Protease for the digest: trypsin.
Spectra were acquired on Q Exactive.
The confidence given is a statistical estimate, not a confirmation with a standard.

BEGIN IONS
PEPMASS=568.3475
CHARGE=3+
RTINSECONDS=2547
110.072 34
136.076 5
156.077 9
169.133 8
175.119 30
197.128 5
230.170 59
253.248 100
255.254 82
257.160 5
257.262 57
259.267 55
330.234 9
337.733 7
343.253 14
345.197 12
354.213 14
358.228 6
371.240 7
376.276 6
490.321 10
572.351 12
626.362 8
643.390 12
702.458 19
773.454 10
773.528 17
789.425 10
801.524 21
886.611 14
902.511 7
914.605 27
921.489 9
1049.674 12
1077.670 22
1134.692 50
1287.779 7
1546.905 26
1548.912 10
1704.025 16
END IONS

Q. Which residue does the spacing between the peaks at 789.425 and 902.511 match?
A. Peak-to-peak difference 113.086; matches leucine or isoleucine (L/I), residue mass 113.084.

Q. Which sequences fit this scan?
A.
1. [TMT6plex]-DK[TMT6plex]VLYGPTPVR - 99%

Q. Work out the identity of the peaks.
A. 136.076 = Y immonium | 175.119 = y1 | 230.170 = whole tag | 257.160 = y2-NH3 | 345.197 = b1 | 354.213 = y3-NH3 | 371.240 = y3 | 626.362 = y6 | 702.458 = b2 | 773.528 = a3 | 789.425 = y7 | 801.524 = b3 | 886.611 = a4 | 902.511 = y8 | 914.605 = b4 | 1049.674 = a5 | 1077.670 = b5 | 1134.692 = b6

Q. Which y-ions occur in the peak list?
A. y1, y3, y6, y7 and y8.

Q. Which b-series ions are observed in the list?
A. b1, b2, b3, b4, b5 and b6.